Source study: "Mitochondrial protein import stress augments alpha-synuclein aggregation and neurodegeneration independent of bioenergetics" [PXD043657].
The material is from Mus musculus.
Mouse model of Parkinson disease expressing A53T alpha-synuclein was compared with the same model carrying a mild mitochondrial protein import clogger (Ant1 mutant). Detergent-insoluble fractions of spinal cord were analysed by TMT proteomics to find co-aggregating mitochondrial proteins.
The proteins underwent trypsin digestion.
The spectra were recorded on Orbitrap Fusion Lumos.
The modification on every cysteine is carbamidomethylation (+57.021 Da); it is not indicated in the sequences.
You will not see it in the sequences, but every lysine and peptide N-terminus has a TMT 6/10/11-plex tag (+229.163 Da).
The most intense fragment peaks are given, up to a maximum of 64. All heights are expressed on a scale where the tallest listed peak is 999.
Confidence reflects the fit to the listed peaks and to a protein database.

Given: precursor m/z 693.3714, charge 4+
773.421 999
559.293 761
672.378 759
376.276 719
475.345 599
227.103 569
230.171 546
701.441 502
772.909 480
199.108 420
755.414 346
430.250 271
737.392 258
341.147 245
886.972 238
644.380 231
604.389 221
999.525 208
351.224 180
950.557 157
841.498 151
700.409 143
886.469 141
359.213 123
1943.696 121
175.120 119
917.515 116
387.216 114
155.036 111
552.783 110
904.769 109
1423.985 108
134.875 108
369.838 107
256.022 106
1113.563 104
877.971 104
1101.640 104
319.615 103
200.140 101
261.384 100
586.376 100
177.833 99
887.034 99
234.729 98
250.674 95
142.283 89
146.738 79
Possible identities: {"EAELTPENIAAAREESEPEVK": "firm"}
Modifications: only the fixed ones
Calculated mass: 2769.4438 Da
Precursor mass error: +4.6 ppm
Protein's organism: Mus musculus
Stretches of unproven order: P6-E7, A11-E15, S16-E17
Explained peaks: 199.108: internal TP, 227.103: internal PE, 230.171: cleaved tag, 341.147: internal PEN, 351.224: y4^2, 359.213: b1, 376.276: y1, 430.250: b2, 475.345: y2, 559.293: b3, 586.376: y3-18, 604.389: y3, 644.380: a4, 672.378: b4, 701.441: y4, 737.392: y11^2, 755.414: b5-18, 772.909: y12^2, 773.421: b5, 886.469: y14^2, 886.972: y14^2 M+1, 917.515: y6, 999.525: b7, 1113.563: b8